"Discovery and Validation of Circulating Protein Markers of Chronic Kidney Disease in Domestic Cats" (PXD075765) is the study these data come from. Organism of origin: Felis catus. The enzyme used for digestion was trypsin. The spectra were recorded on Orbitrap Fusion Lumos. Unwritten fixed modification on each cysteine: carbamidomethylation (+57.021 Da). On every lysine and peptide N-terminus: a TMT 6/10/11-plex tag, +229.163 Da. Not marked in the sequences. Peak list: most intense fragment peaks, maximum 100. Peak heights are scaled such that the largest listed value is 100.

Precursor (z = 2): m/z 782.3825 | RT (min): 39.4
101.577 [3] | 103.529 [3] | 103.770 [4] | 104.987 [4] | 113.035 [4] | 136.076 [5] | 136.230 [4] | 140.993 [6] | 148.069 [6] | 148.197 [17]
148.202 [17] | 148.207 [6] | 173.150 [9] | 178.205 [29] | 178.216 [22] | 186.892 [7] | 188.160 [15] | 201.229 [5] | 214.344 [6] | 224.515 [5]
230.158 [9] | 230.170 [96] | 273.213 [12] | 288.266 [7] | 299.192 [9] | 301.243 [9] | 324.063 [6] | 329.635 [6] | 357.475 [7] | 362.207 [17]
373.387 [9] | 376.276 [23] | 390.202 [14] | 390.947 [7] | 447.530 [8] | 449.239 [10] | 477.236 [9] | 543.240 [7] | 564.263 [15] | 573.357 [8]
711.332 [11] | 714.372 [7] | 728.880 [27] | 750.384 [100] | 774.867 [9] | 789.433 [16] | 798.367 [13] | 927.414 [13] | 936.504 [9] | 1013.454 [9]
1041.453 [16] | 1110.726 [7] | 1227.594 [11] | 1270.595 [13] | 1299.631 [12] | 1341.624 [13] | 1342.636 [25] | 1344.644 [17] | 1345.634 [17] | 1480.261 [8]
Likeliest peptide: CSSFSENM(ox)K
Probability: 99%
Elemental formula: C59[13C]8H108N14[15N]2O22S2; Explained intensity: 46%; Source protein: Serotransferrin (TF, A0ABI7XZV6); Location: 39-47; Species: Felis catus; Order not shown by the fragments: none
Fragment matches:
230.170 intact tag
362.207 a1
376.276 y1
390.202 b1
449.239 a2
477.236 b2
564.263 b3
573.357 y3-64
711.332 b4
750.384 parent-64^2+
789.433 y5-64
798.367 b5
927.414 b6
936.504 y6-64
1013.454 a7
1041.453 b7